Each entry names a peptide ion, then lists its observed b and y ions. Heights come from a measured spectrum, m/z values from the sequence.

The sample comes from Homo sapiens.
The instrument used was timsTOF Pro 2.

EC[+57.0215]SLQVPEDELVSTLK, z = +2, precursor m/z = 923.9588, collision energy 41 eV
BEGIN PEAKS
290.081;0.65 [b2]
377.113;1.00 [b3]
448.277;0.34 [y4]
490.197;0.39 [b4]
618.255;0.40 [b5]
717.324;0.78 [b6]
904.499;0.16 [y8]
1130.594;0.62 [y10]
1229.662;0.29 [y11]
1300.573;0.25 [b11]
1357.721;0.31 [y12]
1470.805;0.07 [y13]
1557.837;0.53 [y14]
END PEAKS

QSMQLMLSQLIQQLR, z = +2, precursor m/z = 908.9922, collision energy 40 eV
BEGIN PEAKS
288.203;0.61 [y2]
347.138;0.52 [b3]
416.262;0.39 [y3]
475.197;0.40 [b4]
544.320;0.48 [y4]
588.281;0.18 [b5]
657.404;0.56 [y5]
719.321;0.31 [b6]
770.488;0.37 [y6]
832.406;0.35 [b7]
898.547;0.39 [y7]
919.438;0.45 [b8]
985.579;1.00 [y8]
1047.496;0.26 [b9]
1098.663;0.26 [y9]
1160.580;0.14 [b10]
1229.703;0.18 [y10]
1273.664;0.23 [b11]
1342.787;0.42 [y11]
1470.846;0.35 [y12]
1529.781;0.07 [b13]
END PEAKS

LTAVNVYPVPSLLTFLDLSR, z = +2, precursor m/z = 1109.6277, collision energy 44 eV
BEGIN PEAKS
499.287;0.51 [b5]
598.356;0.97 [b6]
750.414;0.53 [y6]
761.419;1.00 [b7]
957.540;0.55 [b9]
1261.715;0.52 [y11]
1457.836;0.45 [y13]
1620.900;0.48 [y14]
END PEAKS

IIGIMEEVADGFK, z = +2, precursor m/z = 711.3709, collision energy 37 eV
BEGIN PEAKS
227.175;0.27 [b2]
284.197;0.41 [b3]
294.181;0.42 [y2]
351.203;0.24 [y3]
466.230;0.15 [y4]
528.321;0.29 [b5]
537.267;1.00 [y5]
636.335;0.30 [y6]
765.378;0.37 [y7]
894.420;0.36 [y8]
1025.461;0.94 [y9]
1138.545;0.24 [y10]
1195.566;0.42 [y11]
1308.650;0.05 [y12]
END PEAKS

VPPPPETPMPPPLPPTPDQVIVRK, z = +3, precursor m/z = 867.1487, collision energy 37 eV
BEGIN PEAKS
625.367;1.00 [y11++]
718.377;0.28 [b7]
827.488;0.43 [y15++]
946.470;0.54 [b9]
954.573;0.18 [y8]
1043.523;0.24 [b10]
1105.106;0.40 [y20++]
1152.674;0.25 [y10]
1153.632;0.40 [y21++]
1202.159;0.34 [y22++]
1249.726;0.62 [y11]
1350.713;0.29 [b13]
END PEAKS

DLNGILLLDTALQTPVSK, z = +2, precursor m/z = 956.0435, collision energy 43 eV
BEGIN PEAKS
343.161;0.46 [b3]
400.183;0.65 [b4]
430.266;0.85 [y4]
513.267;0.32 [b5]
531.314;1.00 [y5]
626.351;0.57 [b6]
659.372;0.28 [y6]
739.435;0.32 [b7]
772.456;0.48 [y7]
843.493;0.33 [y8]
944.541;0.43 [y9]
967.546;0.43 [b9]
1059.568;0.39 [y10]
1068.594;0.35 [b10]
1172.652;0.25 [y11]
1285.736;0.33 [y12]
1380.773;0.42 [b13]
1398.820;0.24 [y13]
END PEAKS

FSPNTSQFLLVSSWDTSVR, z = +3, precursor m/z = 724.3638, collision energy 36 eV
BEGIN PEAKS
361.219;0.36 [y3]
425.706;0.53 [y7++]
446.203;0.52 [b4]
462.267;0.66 [y4]
469.222;0.68 [y8++]
547.251;0.38 [b5]
577.294;0.17 [y5]
762.342;0.52 [b7]
763.373;0.26 [y6]
850.405;0.75 [y7]
909.410;0.28 [b8]
937.437;1.00 [y8]
1022.494;0.26 [b9]
1036.506;0.28 [y9]
1135.578;0.32 [b10]
1149.590;0.28 [y10]
END PEAKS

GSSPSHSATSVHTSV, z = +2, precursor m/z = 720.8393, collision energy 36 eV
BEGIN PEAKS
306.166;1.00 [y3]
443.225;0.74 [y4]
629.325;0.65 [y6]
640.269;0.27 [b7]
730.373;0.22 [y7]
801.410;0.52 [y8]
812.353;0.71 [b9]
888.442;0.55 [y9]
899.385;0.55 [b10]
998.454;0.63 [b11]
END PEAKS

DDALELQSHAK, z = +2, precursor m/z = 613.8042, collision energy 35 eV
BEGIN PEAKS
231.061;0.67 [b2]
302.098;1.00 [b3]
355.209;0.54 [y3]
415.182;0.85 [b4]
442.241;0.46 [y4]
544.225;0.32 [b5]
570.299;0.44 [y5]
657.309;0.47 [b6]
683.383;0.32 [y6]
812.426;0.87 [y7]
925.510;0.46 [y8]
END PEAKS

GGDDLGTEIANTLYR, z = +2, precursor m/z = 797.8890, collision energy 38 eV
BEGIN PEAKS
230.077;0.47 [b3]
338.182;0.41 [y2]
345.104;0.36 [b4]
451.266;0.85 [y3]
458.188;0.96 [b5]
515.210;0.49 [b6]
552.314;0.65 [y4]
616.257;0.18 [b7]
666.357;0.42 [y5]
737.394;0.69 [y6]
745.300;0.42 [b8]
850.478;0.55 [y7]
858.384;0.15 [b9]
929.421;0.15 [b10]
979.521;0.69 [y8]
1043.464;0.49 [b11]
1080.568;0.06 [y9]
1137.590;1.00 [y10]
1250.674;0.50 [y11]
1365.701;0.19 [y12]
END PEAKS

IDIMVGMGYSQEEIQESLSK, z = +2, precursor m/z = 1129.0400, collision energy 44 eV
BEGIN PEAKS
434.261;1.00 [y4]
629.333;0.65 [b6]
691.362;0.58 [y6]
980.458;0.24 [b9]
1277.622;0.38 [y11]
1497.707;0.16 [y13]
1628.747;0.44 [y14]
1685.769;0.26 [y15]
END PEAKS

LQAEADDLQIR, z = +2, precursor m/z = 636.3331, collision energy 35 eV
BEGIN PEAKS
242.150;1.00 [b2]
313.187;0.54 [b3]
416.262;0.15 [y3]
442.230;0.32 [b4]
529.346;0.45 [y4]
644.373;0.50 [y5]
743.321;0.31 [b7]
759.400;0.20 [y6]
830.437;0.93 [y7]
856.405;0.07 [b8]
959.479;0.28 [y8]
1030.516;0.85 [y9]
1158.575;0.19 [y10]
END PEAKS

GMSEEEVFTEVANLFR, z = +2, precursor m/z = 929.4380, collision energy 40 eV
BEGIN PEAKS
322.187;0.73 [y2]
534.186;1.00 [b5]
549.314;0.66 [y4]
620.352;0.73 [y5]
663.229;0.32 [b6]
719.420;0.94 [y6]
762.297;0.73 [b7]
848.462;0.48 [y7]
909.366;0.64 [b8]
949.510;0.60 [y8]
1010.414;0.35 [b9]
1096.579;0.36 [y9]
1139.456;0.67 [b10]
1195.647;0.44 [y10]
1324.690;0.66 [y11]
END PEAKS